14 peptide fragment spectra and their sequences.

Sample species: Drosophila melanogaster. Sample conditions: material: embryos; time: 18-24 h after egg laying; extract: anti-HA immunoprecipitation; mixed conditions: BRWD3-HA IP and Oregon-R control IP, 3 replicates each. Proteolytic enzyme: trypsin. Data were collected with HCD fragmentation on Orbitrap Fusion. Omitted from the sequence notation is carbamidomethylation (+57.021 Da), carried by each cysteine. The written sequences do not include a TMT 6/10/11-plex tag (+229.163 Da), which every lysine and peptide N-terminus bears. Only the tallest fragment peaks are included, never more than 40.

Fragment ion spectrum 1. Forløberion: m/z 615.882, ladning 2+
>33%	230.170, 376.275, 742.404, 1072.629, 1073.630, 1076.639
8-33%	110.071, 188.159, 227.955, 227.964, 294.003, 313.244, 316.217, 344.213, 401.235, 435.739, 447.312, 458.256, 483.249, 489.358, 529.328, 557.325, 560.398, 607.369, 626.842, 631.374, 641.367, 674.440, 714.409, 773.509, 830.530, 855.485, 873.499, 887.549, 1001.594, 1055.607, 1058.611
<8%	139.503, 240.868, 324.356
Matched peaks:
y1 +K	376.275
y2 +L	489.358
y4 +GQ	674.440
y5 +V	773.509
y6 +G	830.530
y7 +G	887.549
b1 +N	344.213
b2 +G	401.235
b3 +G	458.256
b4 +V	557.325
b6 +GQ	742.404
b7 +L	855.485
a1	316.217
a4	529.328
a6	714.409
precursor-NH3++	607.369
tag ion	230.170
Proposed sequence: NGGVGQLK
Probability: 0.99
PTMs: only the fixed ones; Matched intensity: 52%; Order not shown by the fragments: G5-Q6

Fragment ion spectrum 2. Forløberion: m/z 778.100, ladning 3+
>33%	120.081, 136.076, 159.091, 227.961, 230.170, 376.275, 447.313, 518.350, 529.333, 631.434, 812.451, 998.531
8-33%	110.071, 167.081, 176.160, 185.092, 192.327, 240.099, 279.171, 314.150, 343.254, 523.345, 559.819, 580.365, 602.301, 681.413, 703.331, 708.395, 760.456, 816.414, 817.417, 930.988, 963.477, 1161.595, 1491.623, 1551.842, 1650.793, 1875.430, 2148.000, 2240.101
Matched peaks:
y1 +K	376.275
y2 +A	447.313
y3 +A	518.350
y4 +I	631.434
b1 +L	343.254
b2 +W	529.333
b5 +PAD	812.451
b6 +W	998.531
b7 +Y	1161.595
imm(Y)	136.076
imm(W)	159.091
tag ion	230.170
Proposed sequence: LWPADWYQGVQQIAAK
Probability: 0.99
PTMs: only the fixed ones; Matched intensity: 51%; Order not shown by the fragments: P3-D5, Q8-Q12

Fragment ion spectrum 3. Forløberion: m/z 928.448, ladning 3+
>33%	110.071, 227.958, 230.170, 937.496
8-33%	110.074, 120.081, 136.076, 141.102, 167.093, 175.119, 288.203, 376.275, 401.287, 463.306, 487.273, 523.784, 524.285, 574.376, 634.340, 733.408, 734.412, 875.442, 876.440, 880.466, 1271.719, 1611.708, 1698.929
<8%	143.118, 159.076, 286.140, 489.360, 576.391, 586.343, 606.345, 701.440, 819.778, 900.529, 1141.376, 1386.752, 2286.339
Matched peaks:
y1 +R	175.119
y2 +L	288.203
y3 +L	401.287
y8	875.442
b3 +AEG	487.273
b4 +F	634.340
b5 +V	733.408
b7 +FG	937.496
a4	606.345
int(VAD)	286.140
imm(H)	110.071
imm(F)	120.081
tag ion	230.170
Proposed sequence: AEGFVFGHVADEGFTDACAGDLLR
Probability: 0.90
PTMs: only the fixed ones; Matched intensity: 51%; Order not shown by the fragments: A1-G3, F6-G7, H8-D16, A17-D21

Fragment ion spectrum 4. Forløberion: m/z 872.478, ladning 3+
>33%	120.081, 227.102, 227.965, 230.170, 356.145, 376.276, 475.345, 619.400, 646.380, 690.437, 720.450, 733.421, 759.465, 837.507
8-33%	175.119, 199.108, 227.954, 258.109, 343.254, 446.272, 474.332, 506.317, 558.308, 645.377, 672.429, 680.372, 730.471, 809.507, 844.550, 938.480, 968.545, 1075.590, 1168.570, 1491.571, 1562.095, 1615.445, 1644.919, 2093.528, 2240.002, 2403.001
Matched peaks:
y1 +K	376.276
y2 +V	475.345
b1 +L	343.254
b4 +LSF	690.437
b5 +F	837.507
b6 +M	968.545
b4-H2O	672.429
a5	809.507
imm(F)	120.081
tag ion	230.170
Proposed sequence: LLSFFMGQTAQTEELSQVK
Probability: 0.90
PTMs: only the fixed ones; Matched intensity: 31%; Order not shown by the fragments: L2-F4, G7-Q17

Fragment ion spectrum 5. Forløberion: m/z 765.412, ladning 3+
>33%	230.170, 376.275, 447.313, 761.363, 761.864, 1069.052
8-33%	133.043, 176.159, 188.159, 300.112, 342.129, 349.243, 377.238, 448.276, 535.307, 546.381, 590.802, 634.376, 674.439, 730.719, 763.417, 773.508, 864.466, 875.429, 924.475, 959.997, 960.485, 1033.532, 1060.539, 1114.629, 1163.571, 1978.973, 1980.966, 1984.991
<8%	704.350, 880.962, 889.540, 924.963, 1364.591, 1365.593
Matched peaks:
y1 +K	376.275
y2 +A	447.313
y3 +V	546.381
y4 +Q	674.439
y5 +V	773.508
y8 +PED	1114.629
b1 +F	377.238
b2 +A	448.276
b3 +S	535.307
b4 +V	634.376
b5 +E	763.417
b6 +T	864.466
b8++ +CR	590.802
b11++ +PED	761.363
b8-NH3	1163.571
a1	349.243
int(PED)	342.129
imm(C(cam))	133.043
tag ion	230.170
b11++ iso1	761.864
Proposed sequence: FASVETCRPEDVQVAK
Probability: 0.99
PTMs: only the fixed ones; Matched intensity: 64%; Order not shown by the fragments: C7-R8, P9-D11

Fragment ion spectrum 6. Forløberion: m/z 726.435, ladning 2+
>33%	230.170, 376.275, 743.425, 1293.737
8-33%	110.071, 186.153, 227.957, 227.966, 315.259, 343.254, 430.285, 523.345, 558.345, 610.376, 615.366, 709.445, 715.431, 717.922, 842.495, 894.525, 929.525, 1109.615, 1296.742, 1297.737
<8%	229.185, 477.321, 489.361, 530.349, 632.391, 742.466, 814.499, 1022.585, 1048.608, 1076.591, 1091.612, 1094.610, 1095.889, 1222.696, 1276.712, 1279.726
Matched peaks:
y1 +K	376.275
y2 +F	523.345
y3 +S	610.376
y4 +V	709.445
y6 +GQ	894.525
y7 +Q	1022.585
y8 +S	1109.615
b1 +L	343.254
b2 +S	430.285
b3 +Q	558.345
b4 +G	615.366
b5 +Q	743.425
b6 +V	842.495
b7 +S	929.525
b8 +F	1076.591
y8-H2O	1091.612
a1	315.259
a3	530.349
a5	715.431
a6	814.499
precursor-NH3++	717.922
tag ion	230.170
Proposed sequence: LSQGQVSFK
Probability: 0.99
PTMs: only the fixed ones; Matched intensity: 72%; Order not shown by the fragments: none

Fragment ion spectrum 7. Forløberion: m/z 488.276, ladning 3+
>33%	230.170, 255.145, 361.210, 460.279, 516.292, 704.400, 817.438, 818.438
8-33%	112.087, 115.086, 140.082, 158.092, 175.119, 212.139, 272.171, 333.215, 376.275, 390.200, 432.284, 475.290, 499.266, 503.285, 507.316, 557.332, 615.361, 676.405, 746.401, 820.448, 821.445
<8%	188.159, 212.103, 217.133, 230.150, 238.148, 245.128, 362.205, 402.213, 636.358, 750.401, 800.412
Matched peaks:
y1 +K	376.275
y2 +M	507.316
y3 +E	636.358
y4 +N	750.401
b1 +C	390.200
b2 +I	503.285
a1	362.205
a2	475.290
tag ion	230.170
Proposed sequence: CIIPNEMK
Probability: 0.90
PTMs: only the fixed ones; Matched intensity: 17%; Order not shown by the fragments: I3-P4

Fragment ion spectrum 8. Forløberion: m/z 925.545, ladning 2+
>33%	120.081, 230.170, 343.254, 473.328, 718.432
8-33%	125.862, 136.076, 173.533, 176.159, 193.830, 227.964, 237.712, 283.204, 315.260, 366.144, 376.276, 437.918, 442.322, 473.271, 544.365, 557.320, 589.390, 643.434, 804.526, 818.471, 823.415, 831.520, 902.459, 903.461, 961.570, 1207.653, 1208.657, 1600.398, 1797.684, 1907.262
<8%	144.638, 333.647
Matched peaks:
y1 +K	376.276
y2 +P	473.328
y3 +A	544.365
y4 +V	643.434
b1 +I	343.254
b2 +V	442.322
b3 +F	589.390
b4 +E	718.432
b5 +L	831.520
b8 +FND	1207.653
a1	315.260
imm(F)	120.081
tag ion	230.170
b8 iso1	1208.657
Proposed sequence: IVFELFNDVAPK
Probability: 0.99
PTMs: only the fixed ones; Matched intensity: 68%; Order not shown by the fragments: F6-D8

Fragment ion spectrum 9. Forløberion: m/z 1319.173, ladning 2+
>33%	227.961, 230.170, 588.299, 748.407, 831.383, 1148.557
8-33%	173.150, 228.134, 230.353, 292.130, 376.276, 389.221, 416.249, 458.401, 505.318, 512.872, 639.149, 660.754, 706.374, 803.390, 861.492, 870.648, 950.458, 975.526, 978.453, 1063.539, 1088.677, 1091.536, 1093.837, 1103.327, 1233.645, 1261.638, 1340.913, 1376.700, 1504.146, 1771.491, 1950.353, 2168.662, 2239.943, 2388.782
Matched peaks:
y1 +K	376.276
y2 +E	505.318
y4 +NE	748.407
y5 +L	861.492
y6 +N	975.526
y10	1376.700
b1 +W	416.249
b3 +GD	588.299
b6 +GGE	831.383
b7 +F	978.453
b8 +L	1091.536
b9 +G	1148.557
b10 +I	1261.638
a6	803.390
a7	950.458
a8	1063.539
a10	1233.645
int(NL)	228.134
tag ion	230.170
Proposed sequence: WGDGGEFLGIGGTWNLNEEK
Probability: 0.99
PTMs: only the fixed ones; Matched intensity: 66%; Order not shown by the fragments: G2-D3, G4-E6, G11-W14, N17-E18

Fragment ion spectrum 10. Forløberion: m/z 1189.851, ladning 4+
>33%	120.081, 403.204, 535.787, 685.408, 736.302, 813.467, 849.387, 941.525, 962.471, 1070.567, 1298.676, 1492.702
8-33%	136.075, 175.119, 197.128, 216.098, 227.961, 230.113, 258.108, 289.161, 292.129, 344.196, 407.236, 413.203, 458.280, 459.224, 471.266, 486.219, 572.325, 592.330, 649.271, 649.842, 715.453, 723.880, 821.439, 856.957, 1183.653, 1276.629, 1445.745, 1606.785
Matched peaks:
y1 +R	175.119
y2 +N	289.161
y3 +N	403.204
y5 +MD	649.271
y6 +S	736.302
y7 +L	849.387
y8 +I	962.471
y11 +TNV	1276.629
y13 +SE	1492.702
b2 +LD	458.280
b3 +N	572.325
b4 +L	685.408
b5 +Q	813.467
b6 +Q	941.525
b7 +E	1070.567
b8 +I	1183.653
b9 +D	1298.676
b10 +F	1445.745
int(SQ)	216.098
int(QT)	230.113
int(QE)	258.108
int(YQ)	292.129
int(QEID)	486.219
imm(F)	120.081
imm(Y)	136.075
Proposed sequence: LDNLQQEIDFLTALYQAELSQMQTQISETNVILSMDNNR
Probability: 0.90
PTMs: only the fixed ones; Matched intensity: 74%; Order not shown by the fragments: L1-D2, L11-I26, S27-E28, T29-V31, M35-D36

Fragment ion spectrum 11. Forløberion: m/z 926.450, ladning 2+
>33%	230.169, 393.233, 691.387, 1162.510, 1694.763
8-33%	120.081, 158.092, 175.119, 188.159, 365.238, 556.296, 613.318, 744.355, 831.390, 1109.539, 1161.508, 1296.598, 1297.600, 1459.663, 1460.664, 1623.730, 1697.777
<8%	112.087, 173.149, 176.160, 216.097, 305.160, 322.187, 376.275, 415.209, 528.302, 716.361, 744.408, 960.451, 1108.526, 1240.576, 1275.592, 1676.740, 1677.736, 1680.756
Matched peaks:
y1 +R	175.119
y2 +F	322.187
y5 +LQQ	691.387
y11	1296.598
y12 +Y	1459.663
b1 +Y	393.233
b2 +Y	556.296
b3 +G	613.318
b4 +M	744.355
b5 +S	831.390
b8 +QSD	1161.508
y1-NH3	158.092
y2-NH3	305.160
a1	365.238
a2	528.302
a4	716.361
int(SQ)	216.097
imm(R-NH3)	112.087
imm(F)	120.081
tag ion	230.169
Proposed sequence: YYGMSQSDLQQFR
Probability: 0.99
PTMs: only the fixed ones; Matched intensity: 59%; Order not shown by the fragments: Q6-D8, L9-Q11

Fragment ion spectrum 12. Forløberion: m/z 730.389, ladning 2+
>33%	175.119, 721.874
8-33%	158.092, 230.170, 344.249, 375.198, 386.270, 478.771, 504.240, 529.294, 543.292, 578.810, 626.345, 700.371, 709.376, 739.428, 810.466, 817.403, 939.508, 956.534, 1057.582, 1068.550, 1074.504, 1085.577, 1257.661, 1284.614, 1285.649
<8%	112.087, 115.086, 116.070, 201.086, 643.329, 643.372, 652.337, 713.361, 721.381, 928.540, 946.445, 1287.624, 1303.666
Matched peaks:
y1 +R	175.119
y3 +AE	375.198
y4 +E	504.240
y7 +LAE	817.403
y8 +E	946.445
y9 +Q	1074.504
b1 +R	386.270
b3 +QE	643.372
b6 +LAE	956.534
b6++	478.771
b7 +E	1085.577
b7++	543.292
b8++ +A	578.810
b9 +E	1285.649
b9++	643.329
y1-NH3	158.092
b3-NH3	626.345
b4-NH3	739.428
b5-NH3	810.466
b6-NH3	939.508
b7-NH3	1068.550
a6	928.540
a7	1057.582
a9	1257.661
precursor-H2O++	721.381
precursor-NH3++	721.874
int(AE)	201.086
imm(R-NH3)	112.087
tag ion	230.170
Proposed sequence: RQELAEEAER
Probability: 0.99
PTMs: only the fixed ones; Matched intensity: 82%; Order not shown by the fragments: L4-E6

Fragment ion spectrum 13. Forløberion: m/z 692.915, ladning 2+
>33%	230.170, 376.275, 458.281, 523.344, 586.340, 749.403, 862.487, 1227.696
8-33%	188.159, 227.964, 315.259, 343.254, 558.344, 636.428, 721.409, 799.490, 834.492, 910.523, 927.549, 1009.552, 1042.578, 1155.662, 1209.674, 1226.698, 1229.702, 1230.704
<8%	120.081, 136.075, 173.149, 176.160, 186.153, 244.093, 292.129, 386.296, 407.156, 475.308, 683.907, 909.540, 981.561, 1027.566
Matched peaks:
y1 +K	376.275
y2 +F	523.344
y3 +L	636.428
y4 +Y	799.490
y5 +Q	927.549
y6 +D	1042.578
b1 +L	343.254
b2 +D	458.281
b3 +Q	586.340
b4 +Y	749.403
b5 +L	862.487
b6 +F	1009.552
y5-NH3	910.523
a1	315.259
a3	558.344
a4	721.409
a5	834.492
a6	981.561
precursor-H2O++	683.907
int(DQ)	244.093
int(QY)	292.129
int(DQY)	407.156
imm(F)	120.081
imm(Y)	136.075
tag ion	230.170
Proposed sequence: LDQYLFK
Probability: 0.99
PTMs: only the fixed ones; Matched intensity: 77%; Order not shown by the fragments: none

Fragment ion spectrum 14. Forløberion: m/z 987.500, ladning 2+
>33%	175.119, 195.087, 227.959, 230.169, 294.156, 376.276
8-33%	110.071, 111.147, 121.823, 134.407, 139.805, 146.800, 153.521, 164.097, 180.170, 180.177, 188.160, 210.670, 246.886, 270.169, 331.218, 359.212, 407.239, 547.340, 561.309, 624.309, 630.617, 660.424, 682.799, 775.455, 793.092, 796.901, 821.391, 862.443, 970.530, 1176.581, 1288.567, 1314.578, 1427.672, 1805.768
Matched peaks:
y1 +K	376.276
y3 +GN	547.340
y4 +L	660.424
y5 +D	775.455
b1 +T	331.218
b3 +TE	561.309
b5 +ME	821.391
b9	1314.578
tag ion	230.169
Proposed sequence: TTEMETNYDLGNK
Probability: 0.99
PTMs: only the fixed ones; Matched intensity: 35%; Order not shown by the fragments: T2-E3, M4-E5, T6-Y8, G11-N12